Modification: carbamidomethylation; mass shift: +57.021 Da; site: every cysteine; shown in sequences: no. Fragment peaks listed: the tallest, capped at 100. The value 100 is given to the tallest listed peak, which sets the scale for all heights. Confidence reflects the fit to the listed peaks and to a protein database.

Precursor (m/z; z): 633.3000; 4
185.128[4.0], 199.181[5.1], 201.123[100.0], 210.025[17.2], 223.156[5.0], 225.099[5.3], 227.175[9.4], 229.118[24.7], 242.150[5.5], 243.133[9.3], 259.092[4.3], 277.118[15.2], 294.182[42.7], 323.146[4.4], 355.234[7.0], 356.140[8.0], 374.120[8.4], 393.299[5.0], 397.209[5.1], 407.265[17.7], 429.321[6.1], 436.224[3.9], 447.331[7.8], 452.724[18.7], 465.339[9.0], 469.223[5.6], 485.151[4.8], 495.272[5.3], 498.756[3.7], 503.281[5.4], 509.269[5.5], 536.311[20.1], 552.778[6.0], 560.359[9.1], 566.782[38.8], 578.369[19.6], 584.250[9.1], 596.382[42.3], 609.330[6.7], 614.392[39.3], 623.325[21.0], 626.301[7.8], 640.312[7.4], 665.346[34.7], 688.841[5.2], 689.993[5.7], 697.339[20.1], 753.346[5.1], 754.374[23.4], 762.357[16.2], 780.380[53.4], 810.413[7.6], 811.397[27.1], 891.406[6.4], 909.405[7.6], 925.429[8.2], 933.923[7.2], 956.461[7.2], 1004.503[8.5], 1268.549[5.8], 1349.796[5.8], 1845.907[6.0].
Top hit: DIMSHIIGHQLFDNEDEELFK [very strong, 99%]
Mods: none
Molecular formula: C112H168N28O37S
Precursor error: -5.4 ppm
Explained intensity: 61%
Backbone bonds with an ion: 14 of 20
Source protein: Uncharacterized protein C05D11.1 (C05D11.1, P48053)
Position in protein: 396-416
Precursor neutral mass: 2529.171 Da
Order taken from the database: D1-I2, M3-H5, G8-H9, F12-D13, F20-K21
Ions assigned: 199.181 (internal-II-CO) | 201.123 (a2) | 225.099 (internal-SH) | 227.175 (internal-II) | 229.118 (b2) | 242.150 (internal-QL) | 243.133 (internal-EL) | 259.092 (internal-EE) | 294.182 (y2) | 323.146 (internal-GHQ) | 356.140 (internal-MSH) | 374.120 (internal-EDE) | 407.265 (y3) | 469.223 (internal-IMSH) | 536.311 (y4) | 566.782 (b10++) | 584.250 (b5) | 623.325 (b11++) | 665.346 (y5) | 697.339 (b6) | 754.374 (b13++) | 780.380 (y6) | 810.413 (b7) | 811.397 (b14++) | 891.406 (y7-H2O) | 1004.503 (b9) | 1268.549 (y10-NH3)

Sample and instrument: Organism: Caenorhabditis elegans. The study asks whether mild iron depletion, through frataxin silencing or the iron chelator bipyridine, protects C. elegans against hypoxia-, age- and proteotoxicity-induced neuromuscular decline, possibly by counteracting ferroptosis. Proteomics of worm lysates was used to examine the mechanism. Recorded for this sample: material: whole worms; extract: tryptic digest of worm lysate. Proteolytic enzyme: trypsin. The mass spectrometer used for acquisition was Q Exactive.